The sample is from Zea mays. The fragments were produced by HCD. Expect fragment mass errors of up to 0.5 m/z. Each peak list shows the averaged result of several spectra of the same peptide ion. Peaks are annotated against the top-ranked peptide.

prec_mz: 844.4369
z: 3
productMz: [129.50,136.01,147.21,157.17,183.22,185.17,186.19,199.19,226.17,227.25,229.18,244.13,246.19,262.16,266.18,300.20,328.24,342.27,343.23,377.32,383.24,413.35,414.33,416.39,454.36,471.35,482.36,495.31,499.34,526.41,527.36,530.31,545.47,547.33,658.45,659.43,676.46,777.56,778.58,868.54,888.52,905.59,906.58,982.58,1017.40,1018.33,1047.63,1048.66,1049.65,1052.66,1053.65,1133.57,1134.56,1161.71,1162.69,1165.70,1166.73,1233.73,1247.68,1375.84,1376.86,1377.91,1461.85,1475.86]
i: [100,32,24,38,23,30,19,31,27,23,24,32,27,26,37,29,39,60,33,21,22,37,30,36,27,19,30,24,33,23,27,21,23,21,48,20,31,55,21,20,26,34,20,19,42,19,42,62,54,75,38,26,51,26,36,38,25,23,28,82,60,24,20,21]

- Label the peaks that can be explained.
  y1 +K 147.21, y2 +V 246.19, y4 +GI 416.39, y5 +E 545.47, y6 +M 676.46, y7 +T 777.56, y8 +Q 905.59, y9 +F 1052.66, y10 +L 1165.70, y12 +PL 1375.84, y17^2 1017.40, b2 +GV 157.17, b5 +ENV 499.34, y2-NH3 229.18, y3-NH3 342.27, y6-H2O 658.45, y8-NH3 888.52, b4-NH3 383.24, b5-NH3 482.36, b13-H2O 1461.85, a5 471.35, imm Y 136.01, y7 M+1 778.58, y8 M+1 906.58, y9 M+1 1053.65, y10 M+1 1166.73, y12 M+1 1376.86

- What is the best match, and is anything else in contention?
  GVENVYTQHQPLLFQTMEGIVK
Assignment confidence: 0.99
Runners-up: n/a

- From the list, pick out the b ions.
  b2 and b5.